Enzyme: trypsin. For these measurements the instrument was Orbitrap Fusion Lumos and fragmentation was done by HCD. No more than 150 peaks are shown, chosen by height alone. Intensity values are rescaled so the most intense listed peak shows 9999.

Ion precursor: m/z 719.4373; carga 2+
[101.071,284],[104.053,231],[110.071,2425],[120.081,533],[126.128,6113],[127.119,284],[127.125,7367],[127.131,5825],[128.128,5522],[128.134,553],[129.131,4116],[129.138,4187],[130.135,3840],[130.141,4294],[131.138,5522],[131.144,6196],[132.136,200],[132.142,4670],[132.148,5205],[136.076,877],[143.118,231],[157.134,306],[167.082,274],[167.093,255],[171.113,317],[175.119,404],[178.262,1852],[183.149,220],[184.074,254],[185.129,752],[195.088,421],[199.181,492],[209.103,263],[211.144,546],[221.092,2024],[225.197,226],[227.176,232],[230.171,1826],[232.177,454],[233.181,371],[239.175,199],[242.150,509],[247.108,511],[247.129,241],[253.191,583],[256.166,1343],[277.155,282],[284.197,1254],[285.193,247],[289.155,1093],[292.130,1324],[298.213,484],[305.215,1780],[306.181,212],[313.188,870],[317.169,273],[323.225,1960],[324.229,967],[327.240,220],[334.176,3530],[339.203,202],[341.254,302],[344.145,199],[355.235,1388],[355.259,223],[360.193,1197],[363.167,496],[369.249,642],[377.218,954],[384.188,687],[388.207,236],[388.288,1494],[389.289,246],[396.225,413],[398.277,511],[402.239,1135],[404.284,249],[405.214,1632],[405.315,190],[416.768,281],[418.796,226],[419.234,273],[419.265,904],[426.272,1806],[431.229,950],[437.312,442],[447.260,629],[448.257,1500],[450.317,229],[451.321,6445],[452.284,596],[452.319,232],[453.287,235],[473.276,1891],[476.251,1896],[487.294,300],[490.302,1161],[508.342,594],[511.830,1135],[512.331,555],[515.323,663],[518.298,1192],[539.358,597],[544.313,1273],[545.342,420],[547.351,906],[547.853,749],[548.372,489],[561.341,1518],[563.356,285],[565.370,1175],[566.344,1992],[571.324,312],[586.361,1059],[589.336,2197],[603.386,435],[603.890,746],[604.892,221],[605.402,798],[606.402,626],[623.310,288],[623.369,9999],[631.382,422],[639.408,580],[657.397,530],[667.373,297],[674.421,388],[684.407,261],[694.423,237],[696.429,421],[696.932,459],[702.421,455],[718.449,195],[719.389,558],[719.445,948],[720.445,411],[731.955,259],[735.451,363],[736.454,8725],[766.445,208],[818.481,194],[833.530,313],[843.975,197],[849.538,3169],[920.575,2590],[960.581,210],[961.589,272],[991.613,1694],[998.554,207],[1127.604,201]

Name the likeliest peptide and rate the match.
YGLLAAILGDK[TMTpro]
Assignment confidence: 0.99

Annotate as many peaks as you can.
451.32	y1
566.34	y2
623.37	y3
736.45	y4
849.54	y5
920.58	y6
991.61	y7
221.09	b2
334.18	b3
447.26	b4
518.30	b5
589.34	b6
702.42	b7
571.32	b6-H2O
684.41	b7-H2O
306.18	a3
419.27	a4
490.30	a5
561.34	a6
674.42	a7
143.12	internal-GL-CO
157.13	internal-LA-CO
171.11	internal-GL
185.13	internal-LA
199.18	internal-LL-CO
227.18	internal-LL
256.17	internal-LAA
284.20	internal-GLL
298.21	internal-LLA
355.24	internal-GLLA
369.25	internal-LLAA
136.08	imm Y
305.22	cleaved tag
126.13	reporter
127.12	reporter
127.13	reporter
127.13	reporter
128.13	reporter
128.13	reporter
129.13	reporter
129.14	reporter
130.14	reporter
130.14	reporter
131.14	reporter
131.14	reporter
132.14	reporter
132.14	reporter
132.15	reporter

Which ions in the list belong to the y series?
y1, y2, y3, y4, y5, y6 and y7.

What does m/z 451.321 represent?
That's y1 at m/z 451.321, in other words the last residue (K), charge 1+.

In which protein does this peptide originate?
NADH dehydrogenase [ubiquinone] 1 alpha subcomplex subunit 10, mitochondrial (Ndufa10, Q99LC3), residues 38 to 48.

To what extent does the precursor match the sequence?
Against the calculated m/z of 719.4355, the error is +2.6 ppm.